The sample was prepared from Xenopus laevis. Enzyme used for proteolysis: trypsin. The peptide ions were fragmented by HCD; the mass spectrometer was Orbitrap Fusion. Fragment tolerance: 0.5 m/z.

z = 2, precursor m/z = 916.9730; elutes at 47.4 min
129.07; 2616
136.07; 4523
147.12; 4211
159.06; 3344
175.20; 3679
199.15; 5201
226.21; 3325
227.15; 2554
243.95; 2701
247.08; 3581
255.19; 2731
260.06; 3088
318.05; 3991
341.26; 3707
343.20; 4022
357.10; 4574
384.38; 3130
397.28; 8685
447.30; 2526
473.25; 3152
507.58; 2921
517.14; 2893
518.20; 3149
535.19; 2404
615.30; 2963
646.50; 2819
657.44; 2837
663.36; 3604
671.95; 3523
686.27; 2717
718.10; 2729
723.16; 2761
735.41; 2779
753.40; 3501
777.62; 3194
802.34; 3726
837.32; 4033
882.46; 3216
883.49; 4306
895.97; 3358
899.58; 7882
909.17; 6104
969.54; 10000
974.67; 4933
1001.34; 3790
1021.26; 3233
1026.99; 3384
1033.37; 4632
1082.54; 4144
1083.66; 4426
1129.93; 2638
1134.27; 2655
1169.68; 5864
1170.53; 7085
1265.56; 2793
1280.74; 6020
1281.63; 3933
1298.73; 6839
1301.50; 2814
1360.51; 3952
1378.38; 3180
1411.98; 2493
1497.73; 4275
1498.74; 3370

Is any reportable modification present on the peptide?
No, nothing to report.

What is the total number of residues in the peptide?
A total of 16 residues.

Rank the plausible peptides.
1. YTASLQSLSEQEVHLK 99%

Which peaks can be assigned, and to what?
y8 at 969.54; y3 at 397.28; y10 at 1169.68; y13 at 1497.73; y1 at 147.12; y9 at 1082.54; b2-H2O at 247.08; y6 at 753.40; y13 isotope at 1498.74; y7 at 882.46; b5-H2O at 518.20; y2 at 260.06; y6-H2O at 735.41; y1-H2O at 129.07